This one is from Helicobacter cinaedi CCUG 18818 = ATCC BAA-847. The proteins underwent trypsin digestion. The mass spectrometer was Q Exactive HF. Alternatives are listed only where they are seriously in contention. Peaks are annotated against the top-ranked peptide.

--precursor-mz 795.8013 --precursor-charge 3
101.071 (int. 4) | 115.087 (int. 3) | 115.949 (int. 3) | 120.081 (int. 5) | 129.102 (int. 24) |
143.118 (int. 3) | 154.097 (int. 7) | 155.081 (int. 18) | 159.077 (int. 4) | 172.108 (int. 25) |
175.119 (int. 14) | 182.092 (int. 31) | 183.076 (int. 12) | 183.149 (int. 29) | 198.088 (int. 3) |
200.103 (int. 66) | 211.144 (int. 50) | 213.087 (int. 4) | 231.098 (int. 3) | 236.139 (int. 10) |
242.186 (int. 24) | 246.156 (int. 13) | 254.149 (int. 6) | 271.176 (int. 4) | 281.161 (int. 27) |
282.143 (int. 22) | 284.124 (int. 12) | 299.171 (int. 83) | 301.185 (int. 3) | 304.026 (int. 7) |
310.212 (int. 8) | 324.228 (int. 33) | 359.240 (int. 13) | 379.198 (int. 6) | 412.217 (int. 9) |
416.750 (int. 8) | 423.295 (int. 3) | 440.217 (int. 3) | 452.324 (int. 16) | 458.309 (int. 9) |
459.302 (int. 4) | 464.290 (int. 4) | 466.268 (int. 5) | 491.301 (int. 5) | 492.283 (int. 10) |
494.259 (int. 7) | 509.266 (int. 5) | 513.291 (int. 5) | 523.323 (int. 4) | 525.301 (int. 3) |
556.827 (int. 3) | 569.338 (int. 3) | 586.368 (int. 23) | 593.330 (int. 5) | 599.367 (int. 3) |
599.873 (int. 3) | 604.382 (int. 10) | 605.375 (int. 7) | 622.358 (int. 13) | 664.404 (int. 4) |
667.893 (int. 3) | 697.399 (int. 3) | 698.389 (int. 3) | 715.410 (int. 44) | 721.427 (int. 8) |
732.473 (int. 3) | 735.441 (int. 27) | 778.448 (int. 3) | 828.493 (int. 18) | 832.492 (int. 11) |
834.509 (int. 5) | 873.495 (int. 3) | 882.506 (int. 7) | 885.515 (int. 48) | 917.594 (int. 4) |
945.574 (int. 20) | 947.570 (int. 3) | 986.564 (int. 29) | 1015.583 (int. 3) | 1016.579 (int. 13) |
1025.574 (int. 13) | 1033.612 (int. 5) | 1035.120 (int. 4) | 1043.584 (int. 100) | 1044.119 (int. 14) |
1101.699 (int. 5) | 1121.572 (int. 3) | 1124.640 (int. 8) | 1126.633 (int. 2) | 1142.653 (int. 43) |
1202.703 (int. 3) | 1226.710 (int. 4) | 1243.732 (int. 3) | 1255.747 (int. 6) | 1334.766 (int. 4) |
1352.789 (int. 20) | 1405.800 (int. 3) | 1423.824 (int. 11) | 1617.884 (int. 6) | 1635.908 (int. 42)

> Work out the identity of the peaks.
1043.58 y(10)
299.17 b(3)
200.10 b(2)
211.14 int. PL
885.52 y(8)
715.41 y(6)
1142.65 y(11)
1635.91 y(16)
324.23 int. PLL
182.09 b(2)-H2O
183.15 int. PL-CO
986.56 y(9)
281.16 b(3)-H2O
172.11 a(2)
242.19 int. LK
586.37 y(5)
282.14 b(3)-NH3
1352.79 y(13)
828.49 y(7)
452.32 int. PLLK
175.12 y(1)
1044.12 y(20)++
359.24 y(3)
1025.57 y(10)-H2O
1016.58 b(10)-NH3
246.16 y(2)
284.12 int. PDA
183.08 b(2)-NH3
1423.82 y(14)
604.38 b(6)-H2O
492.28 b(5)-NH3
458.31 y(4)
412.22 int. KPDA
1124.64 y(11)-H2O
310.21 int. VPL
494.26 int. PDAPI
882.51 y(17)++
1617.88 y(16)-H2O
379.20 b(4)-NH3
1255.75 y(12)
593.33 int. PDAPIV
491.30 b(5)-H2O
513.29 y(10)-H2O++
1033.61 b(10)
213.09 int. PD
664.40 int. PLLKPD
271.18 a(3)
101.07 a(1)
1226.71 b(12)-NH3
159.08 int. GT
423.30 int. VPLL
1243.73 b(12)
732.47 b(7)-H2O
556.83 b(11)-H2O++
873.50 y(17)-H2O++
697.40 y(6)-H2O
525.30 int. PIVGTG
698.39 y(6)-NH3
569.34 y(5)-NH3
667.89 y(13)-H2O++

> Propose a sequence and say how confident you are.
QAVPLLKPDAPIVGTGIEQVIAR
Assignment confidence: 0.99

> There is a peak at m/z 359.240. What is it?
m/z 359.240: y(3), the last 3 residues (IAR), charge 1+.

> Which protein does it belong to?
Multifunctional fusion protein (rpoB, A0ABN0B7Z4), residues 703 to 725.